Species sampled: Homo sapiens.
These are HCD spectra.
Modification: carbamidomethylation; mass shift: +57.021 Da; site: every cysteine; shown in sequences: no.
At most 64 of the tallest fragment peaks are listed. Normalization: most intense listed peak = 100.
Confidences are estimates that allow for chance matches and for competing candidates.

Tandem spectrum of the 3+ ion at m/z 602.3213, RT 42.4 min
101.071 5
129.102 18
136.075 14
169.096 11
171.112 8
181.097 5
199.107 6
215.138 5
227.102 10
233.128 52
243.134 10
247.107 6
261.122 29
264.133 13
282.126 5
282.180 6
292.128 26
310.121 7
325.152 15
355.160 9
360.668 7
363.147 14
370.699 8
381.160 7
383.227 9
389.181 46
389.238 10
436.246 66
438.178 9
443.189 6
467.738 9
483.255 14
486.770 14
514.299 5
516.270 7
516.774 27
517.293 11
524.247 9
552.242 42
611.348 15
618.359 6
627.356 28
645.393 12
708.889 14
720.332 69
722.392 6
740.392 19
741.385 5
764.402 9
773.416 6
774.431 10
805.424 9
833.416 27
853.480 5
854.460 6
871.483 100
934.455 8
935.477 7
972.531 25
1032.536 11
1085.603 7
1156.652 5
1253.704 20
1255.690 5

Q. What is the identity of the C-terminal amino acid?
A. L/I (leucine or isoleucine).

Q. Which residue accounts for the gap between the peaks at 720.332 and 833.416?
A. The gap comes to 113.084. The residue that fits is leucine or isoleucine (L/I), residue mass 113.084.

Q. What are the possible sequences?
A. PYQYPALTPEQKKEL
ID confidence: 0.99

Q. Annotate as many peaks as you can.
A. 101.071 = imm Q, 136.075 = imm Y, 169.096 = internal PA, 171.112 = internal TP-CO, 181.097 = internal TP-H2O, 199.107 = internal TP, 215.138 = internal LT, 227.102 = internal PE, 233.128 = a2, 243.134 = y2-H2O, 261.122 = b2, 264.133 = internal YQ-CO, 282.180 = internal PAL, 292.128 = internal YQ, 355.160 = internal PEQ, 383.227 = internal PALT, 389.181 = b3, 389.238 = y3, 436.246 = y7^2, 483.255 = internal PEQK, 486.770 = y8^2, 514.299 = internal EQKK, 524.247 = a4, 552.242 = b4, 611.348 = internal PEQKK, 627.356 = y11^2, 645.393 = y5, 708.889 = y12^2, 720.332 = b6, 740.392 = internal PEQKKE, 774.431 = y6, 805.424 = a7, 833.416 = b7, 853.480 = y7-H2O, 871.483 = y7, 934.455 = b8, 972.531 = y8, 1156.652 = y10, 1253.704 = y11

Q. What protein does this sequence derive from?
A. Fructose-bisphosphate aldolase A (ALDOA, P04075), residues 2 to 16.

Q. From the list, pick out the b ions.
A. b2, b3, b4, b6, b7 and b8.